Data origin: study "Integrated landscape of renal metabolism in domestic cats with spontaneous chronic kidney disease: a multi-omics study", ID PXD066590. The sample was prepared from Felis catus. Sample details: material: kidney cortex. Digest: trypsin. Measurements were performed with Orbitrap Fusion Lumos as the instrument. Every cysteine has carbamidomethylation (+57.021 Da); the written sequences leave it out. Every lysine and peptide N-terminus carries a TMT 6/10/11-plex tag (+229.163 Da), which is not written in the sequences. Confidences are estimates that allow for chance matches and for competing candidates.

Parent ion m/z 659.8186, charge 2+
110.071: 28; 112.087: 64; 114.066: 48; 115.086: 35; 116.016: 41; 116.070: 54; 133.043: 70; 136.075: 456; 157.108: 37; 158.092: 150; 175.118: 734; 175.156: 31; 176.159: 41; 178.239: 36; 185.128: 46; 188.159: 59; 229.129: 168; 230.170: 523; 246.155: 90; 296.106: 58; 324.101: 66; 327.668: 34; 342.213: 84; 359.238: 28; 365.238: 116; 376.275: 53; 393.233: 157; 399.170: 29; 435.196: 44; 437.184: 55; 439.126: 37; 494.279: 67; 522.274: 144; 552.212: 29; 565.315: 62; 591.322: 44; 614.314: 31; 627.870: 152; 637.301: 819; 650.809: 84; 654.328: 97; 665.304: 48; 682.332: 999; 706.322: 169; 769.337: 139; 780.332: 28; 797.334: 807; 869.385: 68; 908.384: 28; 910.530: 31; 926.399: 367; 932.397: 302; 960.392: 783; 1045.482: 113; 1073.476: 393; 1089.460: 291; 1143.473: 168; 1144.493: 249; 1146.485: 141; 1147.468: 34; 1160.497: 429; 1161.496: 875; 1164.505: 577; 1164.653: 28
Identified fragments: 175.118: y1 +R, 246.155: y2 +A, 359.238: y3 +L, 682.332: y5 +CY, 926.399: y7 +ED, 393.233: b1 +Y, 522.274: b2 +E, 637.301: b3 +D, 797.334: b4 +C, 960.392: b5 +Y, 1073.476: b6 +L, 157.108: y1-H2O, 158.092: y1-NH3, 229.129: y2-NH3, 342.213: y3-NH3, 665.304: y5-NH3, 780.332: y6-NH3, 908.384: y7-H2O, 365.238: a1, 494.279: a2, 769.337: a4, 932.397: a5, 1045.482: a6, 650.809: prec-H2O(2+), 185.128: int LA, 296.106: int CY-CO, 324.101: int CY, 437.184: int CYL, 439.126: int DCY, 552.212: int DCYL, 112.087: immonium R-NH3, 133.043: immonium C(cam), 136.075: immonium Y, 230.170: whole tag
Best candidate: YEDCYLAR
P(correct): 99%
Calculated mass: 1317.6226 Da; Error: +0.0 ppm; Intensity explained: 67%; Bonds covered: 7 of 7; Protein: Serotransferrin (TF, A0ABI7XZV6); Organism: Felis catus; Observed mass: 1317.623 Da; Stretches of unproven order: none